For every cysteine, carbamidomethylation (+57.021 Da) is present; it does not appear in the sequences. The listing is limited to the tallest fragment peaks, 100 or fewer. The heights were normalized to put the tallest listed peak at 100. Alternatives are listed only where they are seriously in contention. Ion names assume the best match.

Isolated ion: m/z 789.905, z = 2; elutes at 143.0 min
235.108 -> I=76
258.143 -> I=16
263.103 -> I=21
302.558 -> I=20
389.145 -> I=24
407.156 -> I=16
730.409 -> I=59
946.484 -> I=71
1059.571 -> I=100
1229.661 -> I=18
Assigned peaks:
  1059.57 y9
  235.11 a2
  946.48 y8
  730.41 y6
  389.15 b4-H2O
  263.10 b2
  258.14 int SGI
  407.16 b4
Interpretation: DFSGIITDIRDDLV (prob. 0.90)
Monoisotopic mass: 1577.7937 Da | Bonds covered: 5 of 13 | Protein match: 3-hydroxyisobutyrate dehydrogenase (MLI01_23000, A0A4Y4B6D2) | Precursor neutral mass: 1577.795 Da | Residues whose order the peaks leave open: D1-F2, S3-G4, T7-D8, I9-V14

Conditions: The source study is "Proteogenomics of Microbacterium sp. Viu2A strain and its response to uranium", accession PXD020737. Sample source (organism): Microbacterium sp. The sample: strain: Viu2A. For digestion, trypsin was used. Source instrument: Q Exactive HF.